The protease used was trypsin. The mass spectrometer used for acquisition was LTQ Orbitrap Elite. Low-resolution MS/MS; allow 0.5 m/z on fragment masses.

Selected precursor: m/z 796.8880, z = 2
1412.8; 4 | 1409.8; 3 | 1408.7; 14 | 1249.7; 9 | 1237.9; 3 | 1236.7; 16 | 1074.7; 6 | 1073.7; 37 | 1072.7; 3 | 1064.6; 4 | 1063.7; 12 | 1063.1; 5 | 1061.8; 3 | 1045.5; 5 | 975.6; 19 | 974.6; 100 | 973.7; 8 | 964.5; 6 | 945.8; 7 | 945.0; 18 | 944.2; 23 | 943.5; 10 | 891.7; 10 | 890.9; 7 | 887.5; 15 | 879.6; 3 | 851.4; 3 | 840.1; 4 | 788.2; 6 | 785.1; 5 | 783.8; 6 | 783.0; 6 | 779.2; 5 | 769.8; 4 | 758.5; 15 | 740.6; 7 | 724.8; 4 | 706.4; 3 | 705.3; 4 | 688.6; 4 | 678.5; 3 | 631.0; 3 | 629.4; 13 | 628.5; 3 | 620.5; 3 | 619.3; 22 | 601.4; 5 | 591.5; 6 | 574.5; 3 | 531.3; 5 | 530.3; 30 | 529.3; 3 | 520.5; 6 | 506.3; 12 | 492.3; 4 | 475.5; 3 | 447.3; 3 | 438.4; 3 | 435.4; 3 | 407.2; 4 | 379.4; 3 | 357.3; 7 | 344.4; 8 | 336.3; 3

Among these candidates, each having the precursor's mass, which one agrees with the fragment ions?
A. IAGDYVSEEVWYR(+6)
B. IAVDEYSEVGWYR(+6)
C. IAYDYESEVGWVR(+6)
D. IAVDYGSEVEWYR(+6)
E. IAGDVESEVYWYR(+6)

IAGDYVSEEVWYR(+6), listed as A.

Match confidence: 0.99
Peak labels:
974.6: y7
1073.7: y8
530.3: y3
619.3: b6
975.6: y7 isotope
1236.7: y9
887.5: y6
758.5: y5
1408.7: y11
629.4: y4
1063.7: b10
1249.7: b11
344.4: y2
357.3: b4
964.5: b9
788.2: p-H2O++
520.5: b5
1074.7: y8 isotope
601.4: b6-H2O
531.3: y3 isotope
1045.5: b10-H2O
492.3: a5
1064.6: b10 isotope
1412.8: b12
620.5: b6 isotope
1237.9: y9 isotope
1409.8: y11 isotope
706.4: b7